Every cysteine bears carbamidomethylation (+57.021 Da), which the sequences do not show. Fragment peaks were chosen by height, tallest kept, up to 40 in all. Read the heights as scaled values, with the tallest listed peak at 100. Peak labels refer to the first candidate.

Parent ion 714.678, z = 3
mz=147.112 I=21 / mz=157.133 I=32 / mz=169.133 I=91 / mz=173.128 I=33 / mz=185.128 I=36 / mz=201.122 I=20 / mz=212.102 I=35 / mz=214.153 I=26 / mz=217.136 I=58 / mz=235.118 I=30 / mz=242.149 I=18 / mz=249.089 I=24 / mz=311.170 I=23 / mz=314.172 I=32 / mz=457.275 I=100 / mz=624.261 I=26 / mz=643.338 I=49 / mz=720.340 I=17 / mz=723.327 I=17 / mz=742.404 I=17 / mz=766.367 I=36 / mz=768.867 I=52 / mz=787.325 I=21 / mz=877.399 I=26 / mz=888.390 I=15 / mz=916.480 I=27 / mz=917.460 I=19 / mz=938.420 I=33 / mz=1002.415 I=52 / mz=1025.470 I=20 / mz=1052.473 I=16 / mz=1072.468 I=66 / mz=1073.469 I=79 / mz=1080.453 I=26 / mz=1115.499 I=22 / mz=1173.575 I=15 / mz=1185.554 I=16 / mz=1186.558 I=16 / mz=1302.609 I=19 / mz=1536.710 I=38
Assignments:
147.11 → y1 +K
457.28 → y4 +PNV
643.34 → y6 +GE
742.40 → y7 +V
916.48 → y9 +SS
1173.58 → y11 +QE
1302.61 → y12 +E
720.34 → y13^2 +H
1536.71 → y14 +P
768.87 → y14^2
217.14 → a2
311.17 → PNV internal
Proposed sequence: LMTM[Oxidation]IPHEQESSVGEPNVK, 70% or LM[Oxidation]TMIPHEQESSVGEPNVK, 30%
These differ only in where the modification sits.
Protein match: EHD1 (MEDL_62611, A0A8S3UZJ1)
Observed mass: 2141.012 Da

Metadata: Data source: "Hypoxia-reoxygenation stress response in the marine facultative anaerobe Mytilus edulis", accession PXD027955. Sample origin: Mytilus edulis. Conditions of this sample: material: digestive gland mitochondria; extract: phosphoprotein enrichment; treatment: hypoxia-reoxygenation (10 min anoxia, 15 min reoxygenation). The proteins were cleaved with trypsin. Analysis was carried out on Q Exactive.